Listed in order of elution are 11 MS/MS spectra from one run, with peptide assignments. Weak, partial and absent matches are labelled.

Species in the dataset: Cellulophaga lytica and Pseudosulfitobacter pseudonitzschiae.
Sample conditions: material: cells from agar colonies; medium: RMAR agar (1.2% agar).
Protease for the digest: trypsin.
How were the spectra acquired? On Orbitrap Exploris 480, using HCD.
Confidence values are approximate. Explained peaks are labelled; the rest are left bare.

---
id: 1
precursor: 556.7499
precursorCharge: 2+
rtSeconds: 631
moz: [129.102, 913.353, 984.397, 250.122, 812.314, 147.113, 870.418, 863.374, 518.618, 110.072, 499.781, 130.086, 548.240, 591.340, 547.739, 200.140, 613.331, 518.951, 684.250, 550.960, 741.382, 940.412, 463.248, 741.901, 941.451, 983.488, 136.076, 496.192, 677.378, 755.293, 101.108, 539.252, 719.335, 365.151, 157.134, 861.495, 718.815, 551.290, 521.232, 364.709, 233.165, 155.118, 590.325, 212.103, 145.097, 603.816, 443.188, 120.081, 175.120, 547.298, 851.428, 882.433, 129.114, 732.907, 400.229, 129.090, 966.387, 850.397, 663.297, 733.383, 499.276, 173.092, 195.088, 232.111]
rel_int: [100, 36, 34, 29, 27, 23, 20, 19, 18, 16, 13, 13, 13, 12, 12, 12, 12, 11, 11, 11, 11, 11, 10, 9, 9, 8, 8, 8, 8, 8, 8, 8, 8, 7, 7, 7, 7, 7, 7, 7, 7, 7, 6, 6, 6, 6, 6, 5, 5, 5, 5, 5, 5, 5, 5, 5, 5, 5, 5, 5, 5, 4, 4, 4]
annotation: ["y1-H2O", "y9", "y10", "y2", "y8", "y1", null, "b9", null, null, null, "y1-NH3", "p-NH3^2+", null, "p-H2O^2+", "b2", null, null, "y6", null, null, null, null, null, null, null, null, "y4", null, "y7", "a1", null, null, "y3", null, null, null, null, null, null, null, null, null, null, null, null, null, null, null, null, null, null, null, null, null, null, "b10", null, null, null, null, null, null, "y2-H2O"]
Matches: {"KATGAGMMDCK": "fairly confident"}
Protein match: Elongation factor Ts (tsf, F0RC27)

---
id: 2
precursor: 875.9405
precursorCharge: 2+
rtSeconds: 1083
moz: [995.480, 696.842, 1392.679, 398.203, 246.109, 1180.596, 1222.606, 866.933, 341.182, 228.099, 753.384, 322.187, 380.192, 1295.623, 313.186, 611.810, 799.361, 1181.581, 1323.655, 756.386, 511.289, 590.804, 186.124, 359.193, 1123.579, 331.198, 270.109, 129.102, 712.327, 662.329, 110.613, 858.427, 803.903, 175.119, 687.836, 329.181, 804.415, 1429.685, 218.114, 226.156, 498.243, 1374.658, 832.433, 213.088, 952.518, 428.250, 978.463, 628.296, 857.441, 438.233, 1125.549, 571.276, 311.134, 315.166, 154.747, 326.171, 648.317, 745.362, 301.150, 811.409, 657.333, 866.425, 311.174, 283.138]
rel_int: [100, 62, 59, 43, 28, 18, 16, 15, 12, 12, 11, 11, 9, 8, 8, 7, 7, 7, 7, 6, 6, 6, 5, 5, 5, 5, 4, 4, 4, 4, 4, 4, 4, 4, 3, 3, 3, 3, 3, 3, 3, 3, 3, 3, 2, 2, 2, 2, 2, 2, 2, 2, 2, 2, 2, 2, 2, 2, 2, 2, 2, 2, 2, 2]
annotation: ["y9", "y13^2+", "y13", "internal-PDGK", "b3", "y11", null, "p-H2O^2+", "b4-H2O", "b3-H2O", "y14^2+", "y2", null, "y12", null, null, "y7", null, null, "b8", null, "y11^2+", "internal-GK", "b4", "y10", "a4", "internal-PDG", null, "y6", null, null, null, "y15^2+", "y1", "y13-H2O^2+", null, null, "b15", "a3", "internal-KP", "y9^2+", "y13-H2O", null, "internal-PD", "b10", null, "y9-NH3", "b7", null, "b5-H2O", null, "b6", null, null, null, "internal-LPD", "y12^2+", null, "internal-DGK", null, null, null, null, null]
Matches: {"SGTLPDGKPVSSSSEFR": "confident"}
Theoretical neutral mass: 1749.8533 Da | Protein match: Gliding motility-associated protein GldM (Celly_0757, F0RCB2)

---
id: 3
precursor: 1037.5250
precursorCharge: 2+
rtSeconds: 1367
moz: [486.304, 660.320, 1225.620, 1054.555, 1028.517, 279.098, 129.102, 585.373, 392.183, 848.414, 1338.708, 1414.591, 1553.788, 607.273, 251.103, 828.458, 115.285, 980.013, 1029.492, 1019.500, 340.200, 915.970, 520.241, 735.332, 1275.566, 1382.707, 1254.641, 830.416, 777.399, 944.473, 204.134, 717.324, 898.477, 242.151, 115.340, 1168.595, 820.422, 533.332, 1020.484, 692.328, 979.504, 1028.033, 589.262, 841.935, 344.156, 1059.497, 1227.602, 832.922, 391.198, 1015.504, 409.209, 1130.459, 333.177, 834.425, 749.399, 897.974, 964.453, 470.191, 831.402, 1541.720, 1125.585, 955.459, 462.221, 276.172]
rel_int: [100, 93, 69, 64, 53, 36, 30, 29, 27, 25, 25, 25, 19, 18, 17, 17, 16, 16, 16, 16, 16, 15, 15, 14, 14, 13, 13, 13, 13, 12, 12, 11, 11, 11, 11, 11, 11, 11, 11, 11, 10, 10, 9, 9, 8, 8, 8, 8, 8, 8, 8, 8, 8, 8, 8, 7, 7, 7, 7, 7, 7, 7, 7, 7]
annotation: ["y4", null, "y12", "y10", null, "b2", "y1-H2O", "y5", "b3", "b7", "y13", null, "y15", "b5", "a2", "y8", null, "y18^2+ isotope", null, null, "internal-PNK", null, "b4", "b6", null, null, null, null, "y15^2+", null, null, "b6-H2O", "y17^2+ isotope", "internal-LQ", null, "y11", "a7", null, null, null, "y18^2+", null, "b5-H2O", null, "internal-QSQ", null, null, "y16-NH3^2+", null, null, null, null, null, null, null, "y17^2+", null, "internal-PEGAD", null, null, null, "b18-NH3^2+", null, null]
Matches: {"DYLQSQIGNPEGADVPNKK isolated at M+1": "confident"}
Theoretical neutral mass: 2072.0174 Da | Protein match: Fructose-bisphosphate aldolase (Celly_0650, F0RB83)

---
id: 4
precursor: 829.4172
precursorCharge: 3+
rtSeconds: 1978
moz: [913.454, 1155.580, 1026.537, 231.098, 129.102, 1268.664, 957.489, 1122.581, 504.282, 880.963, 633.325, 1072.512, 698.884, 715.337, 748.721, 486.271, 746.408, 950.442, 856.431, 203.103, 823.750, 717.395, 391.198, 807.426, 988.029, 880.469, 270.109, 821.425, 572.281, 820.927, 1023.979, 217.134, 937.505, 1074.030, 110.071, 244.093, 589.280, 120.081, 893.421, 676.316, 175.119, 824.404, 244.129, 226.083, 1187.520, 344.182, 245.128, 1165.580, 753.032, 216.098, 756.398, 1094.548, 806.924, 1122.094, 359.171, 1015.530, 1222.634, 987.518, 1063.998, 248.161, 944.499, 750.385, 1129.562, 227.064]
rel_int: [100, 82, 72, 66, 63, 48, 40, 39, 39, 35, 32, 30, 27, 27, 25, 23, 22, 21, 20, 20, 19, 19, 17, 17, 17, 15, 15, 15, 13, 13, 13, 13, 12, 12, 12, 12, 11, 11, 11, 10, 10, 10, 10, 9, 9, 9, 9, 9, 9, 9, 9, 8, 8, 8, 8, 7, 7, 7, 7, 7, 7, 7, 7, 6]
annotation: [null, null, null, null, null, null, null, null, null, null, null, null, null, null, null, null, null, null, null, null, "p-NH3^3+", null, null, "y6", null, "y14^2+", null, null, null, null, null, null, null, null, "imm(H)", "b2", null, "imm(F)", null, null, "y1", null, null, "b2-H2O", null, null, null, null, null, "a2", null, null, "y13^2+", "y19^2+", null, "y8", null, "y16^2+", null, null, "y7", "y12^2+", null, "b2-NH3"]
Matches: {"QDPGDTIFLENQLAHKEDFIR": "fairly confident"}
Theoretical neutral mass: 2485.2238 Da | Protein match: DNA-directed RNA polymerase subunit beta' (rpoC, F0RA29)

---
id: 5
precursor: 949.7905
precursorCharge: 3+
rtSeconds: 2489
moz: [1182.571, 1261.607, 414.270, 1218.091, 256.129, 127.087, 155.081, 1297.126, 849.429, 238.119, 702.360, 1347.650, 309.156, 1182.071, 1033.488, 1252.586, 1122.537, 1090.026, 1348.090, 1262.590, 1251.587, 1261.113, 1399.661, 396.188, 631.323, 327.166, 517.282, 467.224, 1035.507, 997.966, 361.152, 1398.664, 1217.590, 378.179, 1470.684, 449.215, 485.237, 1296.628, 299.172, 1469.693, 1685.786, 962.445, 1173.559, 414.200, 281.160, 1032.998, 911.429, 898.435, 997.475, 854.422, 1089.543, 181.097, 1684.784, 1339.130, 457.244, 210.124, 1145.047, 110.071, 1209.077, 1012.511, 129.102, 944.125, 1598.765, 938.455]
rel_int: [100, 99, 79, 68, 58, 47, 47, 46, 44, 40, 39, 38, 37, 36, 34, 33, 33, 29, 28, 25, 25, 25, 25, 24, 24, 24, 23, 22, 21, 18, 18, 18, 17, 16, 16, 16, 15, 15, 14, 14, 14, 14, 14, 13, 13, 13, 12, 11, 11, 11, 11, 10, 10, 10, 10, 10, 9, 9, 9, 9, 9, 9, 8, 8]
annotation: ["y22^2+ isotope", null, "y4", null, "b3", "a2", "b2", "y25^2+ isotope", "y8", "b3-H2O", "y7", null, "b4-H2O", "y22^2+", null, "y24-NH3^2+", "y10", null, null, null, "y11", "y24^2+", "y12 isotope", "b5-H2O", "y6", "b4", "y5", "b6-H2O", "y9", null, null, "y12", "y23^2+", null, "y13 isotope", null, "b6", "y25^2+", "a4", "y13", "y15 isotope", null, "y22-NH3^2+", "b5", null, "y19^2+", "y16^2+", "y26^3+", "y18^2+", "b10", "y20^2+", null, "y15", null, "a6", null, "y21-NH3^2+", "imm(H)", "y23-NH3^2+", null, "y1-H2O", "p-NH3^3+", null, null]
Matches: {"GPTASAGQLAATHSQAFESWFANCPGLK": "fairly confident"}
Protein match: Pyruvate dehydrogenase (Acetyl-transferring) (Celly_1956, F0RD77)

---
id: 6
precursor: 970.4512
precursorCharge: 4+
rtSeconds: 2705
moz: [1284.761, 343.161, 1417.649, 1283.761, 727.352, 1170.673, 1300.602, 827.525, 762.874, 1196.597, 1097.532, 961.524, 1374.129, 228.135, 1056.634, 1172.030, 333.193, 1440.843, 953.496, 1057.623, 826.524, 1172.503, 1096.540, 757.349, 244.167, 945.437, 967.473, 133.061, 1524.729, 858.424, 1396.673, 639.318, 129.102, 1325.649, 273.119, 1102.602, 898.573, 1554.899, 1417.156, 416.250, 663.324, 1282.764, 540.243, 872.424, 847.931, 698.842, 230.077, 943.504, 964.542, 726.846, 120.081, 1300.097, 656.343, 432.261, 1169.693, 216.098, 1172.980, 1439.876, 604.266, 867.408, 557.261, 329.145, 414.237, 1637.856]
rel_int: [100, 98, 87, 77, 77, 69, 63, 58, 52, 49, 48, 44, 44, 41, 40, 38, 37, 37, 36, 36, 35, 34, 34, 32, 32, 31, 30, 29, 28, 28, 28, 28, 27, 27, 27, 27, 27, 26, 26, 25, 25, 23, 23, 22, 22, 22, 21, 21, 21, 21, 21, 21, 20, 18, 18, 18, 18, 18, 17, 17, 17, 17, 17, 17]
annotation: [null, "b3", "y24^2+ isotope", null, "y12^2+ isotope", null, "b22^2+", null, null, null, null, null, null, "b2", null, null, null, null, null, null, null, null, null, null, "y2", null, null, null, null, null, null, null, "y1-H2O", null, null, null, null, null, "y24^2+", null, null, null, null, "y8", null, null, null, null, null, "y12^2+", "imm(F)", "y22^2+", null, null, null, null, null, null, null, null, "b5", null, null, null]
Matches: {"INDVDFNNLSFGSIYMDHMLVC[+71.0371]DYKNGAWEAPK isolated at M+1": "leaning", "INDVDFNNLSFGSIYMDHMLVC[+71.0371]DYKN[+0.9840]GAWEAPK": "doubtful"}
Protein match: Branched-chain-amino-acid aminotransferase (Celly_0337, F0RHR3)

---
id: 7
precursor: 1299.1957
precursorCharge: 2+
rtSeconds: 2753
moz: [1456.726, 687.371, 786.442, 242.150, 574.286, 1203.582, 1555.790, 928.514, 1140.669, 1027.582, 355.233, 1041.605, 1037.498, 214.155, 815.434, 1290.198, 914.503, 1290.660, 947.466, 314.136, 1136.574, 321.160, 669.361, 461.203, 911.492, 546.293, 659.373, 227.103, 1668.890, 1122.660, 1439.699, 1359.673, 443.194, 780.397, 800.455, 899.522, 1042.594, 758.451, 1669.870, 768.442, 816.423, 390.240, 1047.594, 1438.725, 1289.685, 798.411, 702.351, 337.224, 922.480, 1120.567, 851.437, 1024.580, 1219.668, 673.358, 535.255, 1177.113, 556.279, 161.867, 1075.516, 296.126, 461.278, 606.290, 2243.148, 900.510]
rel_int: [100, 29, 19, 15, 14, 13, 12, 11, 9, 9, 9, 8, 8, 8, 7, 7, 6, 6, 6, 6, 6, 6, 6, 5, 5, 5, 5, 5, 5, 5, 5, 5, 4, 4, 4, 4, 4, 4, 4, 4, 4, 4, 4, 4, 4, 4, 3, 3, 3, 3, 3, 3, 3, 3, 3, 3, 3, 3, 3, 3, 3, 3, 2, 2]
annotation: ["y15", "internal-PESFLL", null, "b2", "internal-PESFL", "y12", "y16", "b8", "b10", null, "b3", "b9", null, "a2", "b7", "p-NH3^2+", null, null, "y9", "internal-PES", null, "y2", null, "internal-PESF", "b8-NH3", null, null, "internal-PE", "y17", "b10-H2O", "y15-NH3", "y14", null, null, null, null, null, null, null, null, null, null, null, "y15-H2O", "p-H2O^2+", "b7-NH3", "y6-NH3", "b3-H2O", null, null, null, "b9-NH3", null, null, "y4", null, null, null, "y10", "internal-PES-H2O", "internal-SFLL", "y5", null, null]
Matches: {"QIIPESFLLVPGVGAQGGNLADVC[+71.0371]K isolated at M+1": "fairly confident"}
Protein match: Orotidine 5'-phosphate decarboxylase (pyrF, F0RI96)

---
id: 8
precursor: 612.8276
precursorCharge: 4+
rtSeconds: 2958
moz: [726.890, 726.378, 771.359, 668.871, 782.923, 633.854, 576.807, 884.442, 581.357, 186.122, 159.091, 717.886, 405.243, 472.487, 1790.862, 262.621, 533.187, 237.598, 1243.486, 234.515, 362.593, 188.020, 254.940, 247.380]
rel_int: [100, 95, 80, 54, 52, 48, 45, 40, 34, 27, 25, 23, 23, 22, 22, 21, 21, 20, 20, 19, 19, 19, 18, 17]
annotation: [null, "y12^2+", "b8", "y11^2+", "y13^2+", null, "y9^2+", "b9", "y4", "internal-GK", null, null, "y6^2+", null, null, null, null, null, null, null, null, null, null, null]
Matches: {"DGN(deam)GKAINILDALEVDLDHLRR": "leaning", "DGNGKAIN(deam)ILDALEVDLDHLRR": "doubtful"}
Protein match: ATPase AAA-2 domain protein (Celly_2413, F0RHG4)

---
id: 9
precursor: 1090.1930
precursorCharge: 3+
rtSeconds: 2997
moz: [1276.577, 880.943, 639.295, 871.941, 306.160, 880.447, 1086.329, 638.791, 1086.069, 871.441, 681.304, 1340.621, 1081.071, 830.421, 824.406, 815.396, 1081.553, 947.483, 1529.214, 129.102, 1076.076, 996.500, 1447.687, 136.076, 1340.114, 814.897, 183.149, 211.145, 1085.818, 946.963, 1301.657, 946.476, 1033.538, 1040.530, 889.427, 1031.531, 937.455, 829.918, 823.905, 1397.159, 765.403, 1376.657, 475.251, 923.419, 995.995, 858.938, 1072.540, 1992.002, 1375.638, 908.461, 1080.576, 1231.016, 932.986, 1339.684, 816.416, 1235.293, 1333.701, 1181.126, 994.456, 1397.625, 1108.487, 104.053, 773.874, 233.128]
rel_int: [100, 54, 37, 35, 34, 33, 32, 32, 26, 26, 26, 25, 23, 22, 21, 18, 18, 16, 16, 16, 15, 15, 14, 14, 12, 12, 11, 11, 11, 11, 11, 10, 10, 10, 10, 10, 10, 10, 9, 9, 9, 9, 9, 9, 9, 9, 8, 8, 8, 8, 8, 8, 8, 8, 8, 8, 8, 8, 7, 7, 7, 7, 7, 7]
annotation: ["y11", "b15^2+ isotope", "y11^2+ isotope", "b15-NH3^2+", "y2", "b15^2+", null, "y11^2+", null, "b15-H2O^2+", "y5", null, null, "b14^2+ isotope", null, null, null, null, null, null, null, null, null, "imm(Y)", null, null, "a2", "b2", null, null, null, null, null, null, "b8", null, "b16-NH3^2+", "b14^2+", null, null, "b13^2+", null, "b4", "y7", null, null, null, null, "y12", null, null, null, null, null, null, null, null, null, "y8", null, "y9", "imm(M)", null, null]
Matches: {"LPYTLGDEIREELETMVPANANQPYDMR isolated at M+3": "fairly confident"}
Theoretical neutral mass: 3264.5431 Da | Protein match: Propionyl-CoA carboxylase beta chain (Celly_2421, F0RHH2)

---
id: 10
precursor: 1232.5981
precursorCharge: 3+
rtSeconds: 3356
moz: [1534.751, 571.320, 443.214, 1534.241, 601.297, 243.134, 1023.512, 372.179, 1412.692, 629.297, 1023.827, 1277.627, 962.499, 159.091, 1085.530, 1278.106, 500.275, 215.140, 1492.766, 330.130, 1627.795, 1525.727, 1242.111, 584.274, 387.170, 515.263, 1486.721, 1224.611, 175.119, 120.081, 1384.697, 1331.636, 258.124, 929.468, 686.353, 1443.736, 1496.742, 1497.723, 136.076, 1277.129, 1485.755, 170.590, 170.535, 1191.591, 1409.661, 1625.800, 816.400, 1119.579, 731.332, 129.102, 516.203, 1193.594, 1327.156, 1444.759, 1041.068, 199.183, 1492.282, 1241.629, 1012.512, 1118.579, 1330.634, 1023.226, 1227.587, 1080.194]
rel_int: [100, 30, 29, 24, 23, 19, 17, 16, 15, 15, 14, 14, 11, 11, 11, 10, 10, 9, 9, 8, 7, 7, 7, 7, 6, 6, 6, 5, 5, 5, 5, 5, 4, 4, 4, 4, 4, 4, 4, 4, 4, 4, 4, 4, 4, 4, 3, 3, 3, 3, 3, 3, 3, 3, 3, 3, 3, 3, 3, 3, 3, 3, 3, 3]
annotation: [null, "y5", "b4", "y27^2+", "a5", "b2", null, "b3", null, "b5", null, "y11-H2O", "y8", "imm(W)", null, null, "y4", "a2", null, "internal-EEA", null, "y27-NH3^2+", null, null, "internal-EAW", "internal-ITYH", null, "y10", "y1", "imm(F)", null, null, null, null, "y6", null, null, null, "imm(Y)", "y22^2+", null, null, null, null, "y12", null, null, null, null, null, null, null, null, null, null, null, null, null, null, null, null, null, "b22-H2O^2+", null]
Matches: {"LEEAWPFGNVATEITYHIQSNAFDYLDAPVER": "fairly confident"}
Theoretical neutral mass: 3694.7580 Da | Protein match: Pyruvate dehydrogenase (Acetyl-transferring) (Celly_1956, F0RD77)

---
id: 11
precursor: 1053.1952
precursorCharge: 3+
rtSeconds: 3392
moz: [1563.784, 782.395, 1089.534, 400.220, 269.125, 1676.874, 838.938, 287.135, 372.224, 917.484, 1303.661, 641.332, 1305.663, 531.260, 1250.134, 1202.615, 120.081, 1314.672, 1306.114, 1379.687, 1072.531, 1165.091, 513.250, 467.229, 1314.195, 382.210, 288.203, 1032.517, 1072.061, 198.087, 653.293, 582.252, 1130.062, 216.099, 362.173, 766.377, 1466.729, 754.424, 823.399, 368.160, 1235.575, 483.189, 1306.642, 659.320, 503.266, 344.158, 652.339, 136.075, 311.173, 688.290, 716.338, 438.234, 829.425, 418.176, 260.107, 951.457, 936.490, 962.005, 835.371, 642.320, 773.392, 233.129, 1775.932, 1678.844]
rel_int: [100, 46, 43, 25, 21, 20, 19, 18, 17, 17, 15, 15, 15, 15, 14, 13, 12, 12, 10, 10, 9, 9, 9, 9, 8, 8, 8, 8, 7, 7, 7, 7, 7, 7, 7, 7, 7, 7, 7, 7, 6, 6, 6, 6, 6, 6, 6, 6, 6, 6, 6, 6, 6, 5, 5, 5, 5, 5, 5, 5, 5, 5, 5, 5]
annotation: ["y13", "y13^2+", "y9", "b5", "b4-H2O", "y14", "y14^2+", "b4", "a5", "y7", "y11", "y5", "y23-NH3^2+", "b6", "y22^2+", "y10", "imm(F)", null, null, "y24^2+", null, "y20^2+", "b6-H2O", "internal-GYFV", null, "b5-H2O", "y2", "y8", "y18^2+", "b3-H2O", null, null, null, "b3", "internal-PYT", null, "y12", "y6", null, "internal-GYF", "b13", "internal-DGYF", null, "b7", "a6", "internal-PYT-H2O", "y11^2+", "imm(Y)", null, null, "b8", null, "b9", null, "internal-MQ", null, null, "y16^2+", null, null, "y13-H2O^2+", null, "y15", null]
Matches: {"GASALMQGLADGYFVLPYTIGDYLSHEIR": "confident"}
Theoretical neutral mass: 3156.5590 Da | Protein match: succinate dehydrogenase (Celly_1407, F0RHX0)